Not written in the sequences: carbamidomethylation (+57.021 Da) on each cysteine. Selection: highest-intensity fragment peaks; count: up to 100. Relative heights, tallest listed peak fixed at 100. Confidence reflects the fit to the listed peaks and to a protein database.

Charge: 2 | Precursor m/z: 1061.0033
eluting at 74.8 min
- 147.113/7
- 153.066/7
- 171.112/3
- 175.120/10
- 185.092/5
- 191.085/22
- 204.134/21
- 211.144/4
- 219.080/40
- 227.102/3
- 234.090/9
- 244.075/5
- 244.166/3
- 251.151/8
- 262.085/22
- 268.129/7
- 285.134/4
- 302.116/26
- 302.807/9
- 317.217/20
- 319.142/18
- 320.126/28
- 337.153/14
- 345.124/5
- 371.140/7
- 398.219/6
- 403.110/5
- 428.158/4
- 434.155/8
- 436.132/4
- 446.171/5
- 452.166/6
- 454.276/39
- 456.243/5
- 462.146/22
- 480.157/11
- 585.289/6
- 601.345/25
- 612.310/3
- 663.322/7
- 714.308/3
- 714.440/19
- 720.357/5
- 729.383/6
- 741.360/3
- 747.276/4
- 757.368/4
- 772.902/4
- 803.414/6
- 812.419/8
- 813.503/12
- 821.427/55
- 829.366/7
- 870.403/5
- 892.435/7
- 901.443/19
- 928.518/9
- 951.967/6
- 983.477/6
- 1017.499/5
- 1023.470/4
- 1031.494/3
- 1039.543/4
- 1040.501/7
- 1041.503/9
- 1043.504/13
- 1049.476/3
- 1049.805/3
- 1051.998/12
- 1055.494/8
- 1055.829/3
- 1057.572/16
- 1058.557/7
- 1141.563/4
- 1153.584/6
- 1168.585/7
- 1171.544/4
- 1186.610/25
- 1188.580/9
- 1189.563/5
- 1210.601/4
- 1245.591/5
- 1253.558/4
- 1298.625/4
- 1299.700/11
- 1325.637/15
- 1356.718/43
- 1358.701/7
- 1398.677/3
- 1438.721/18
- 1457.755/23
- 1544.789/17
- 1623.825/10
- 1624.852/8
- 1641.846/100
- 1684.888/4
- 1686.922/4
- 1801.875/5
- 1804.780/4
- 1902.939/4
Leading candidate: SMTCPSTGLEEDVLFHIGK - 99%
Chemical formula: C91H145N23O31S2 | Monoisotopic mass: 2119.9918 Da | Intensity explained: 71% | Bonds covered: 18 of 18 | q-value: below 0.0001 | Organism: Mus musculus | Order not shown by the fragments: none
Annotation: 147.113: y1 | 171.112: int(GL) | 185.092: int(PS) | 191.085: a2 | 204.134: y2 | 219.080: b2 | 234.090: int(TC-CO) | 244.075: int(TC-H2O) | 251.151: int(HI) | 262.085: int(TC) | 285.134: int(FH) | 302.116: b3-H2O | 317.217: y3 | 320.126: b3 | 345.124: int(CPS) | 398.219: int(LFH) | 446.171: int(TCPS) | 452.166: a4 | 454.276: y4 | 456.243: int(PSTGL) | 462.146: b4-H2O | 480.157: b4 | 585.289: y10-NH3++ | 601.345: y5 | 714.440: y6 | 729.383: y13++ | 747.276: b7-H2O | 772.902: y14++ | 812.419: y15-H2O++ | 813.503: y7 | 821.427: y15++ | 892.435: y16-H2O++ | 901.443: y16++ | 928.518: y8 | 951.967: y17++ | 1017.499: y18++ | 1039.543: y9-H2O | 1051.998: precursor-H2O++ | 1057.572: y9 | 1168.585: y10-H2O | 1186.610: y10 | 1299.700: y11 | 1356.718: y12 | 1457.755: y13 | 1544.789: y14 | 1623.825: y15-H2O | 1641.846: y15 | 1801.875: y16 | 1804.780: b16 | 1902.939: y17

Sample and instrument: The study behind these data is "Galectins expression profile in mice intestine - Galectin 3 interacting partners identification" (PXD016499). Taxon: Mus musculus. The sample: strain: C57BL/6; material: jejunum enterocytes. Protease: trypsin. Fragmentation | HCD.